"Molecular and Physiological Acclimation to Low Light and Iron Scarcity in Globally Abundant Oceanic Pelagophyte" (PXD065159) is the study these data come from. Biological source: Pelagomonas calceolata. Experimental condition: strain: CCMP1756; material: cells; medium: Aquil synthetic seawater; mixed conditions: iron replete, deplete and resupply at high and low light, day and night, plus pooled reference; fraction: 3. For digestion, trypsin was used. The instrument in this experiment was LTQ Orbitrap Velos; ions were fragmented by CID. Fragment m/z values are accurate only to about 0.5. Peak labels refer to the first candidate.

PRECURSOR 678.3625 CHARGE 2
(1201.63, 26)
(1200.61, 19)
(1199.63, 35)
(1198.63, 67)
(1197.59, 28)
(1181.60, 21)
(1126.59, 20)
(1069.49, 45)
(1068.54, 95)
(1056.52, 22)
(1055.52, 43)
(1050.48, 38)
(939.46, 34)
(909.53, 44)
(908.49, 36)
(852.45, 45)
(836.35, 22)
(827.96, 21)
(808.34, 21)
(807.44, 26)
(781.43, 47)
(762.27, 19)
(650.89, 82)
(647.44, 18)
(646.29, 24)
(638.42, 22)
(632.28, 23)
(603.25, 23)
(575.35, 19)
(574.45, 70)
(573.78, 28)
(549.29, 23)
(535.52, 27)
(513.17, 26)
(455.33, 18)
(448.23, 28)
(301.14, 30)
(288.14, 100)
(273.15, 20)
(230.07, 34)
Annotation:
575.35: y5+
807.44: y7+
908.49: y8+
1055.52: y9+
301.14: b1+
448.23: b2+
549.29: b3+
781.43: b5+
852.45: b6+
939.46: b7+
1068.54: b8+
1181.60: b9+
632.28: b4-H2O+
1050.48: b8-H2O+
273.15: a1+
288.14: y2+ or y5++
1056.52: y9+ isotope
1069.49: b8+ isotope
Top candidate: (tmt)-AFTTMASEIR
Est. probability: 99%
Modified residues: a TMT 6/10/11-plex tag on the N-terminus | Share of listed intensity explained: 50% | Protein match: Uncharacterized protein (PCAL00307_LOCUS5367, A0A6U1KLQ8) | Location: 161-170 | Species: Pelagomonas calceolata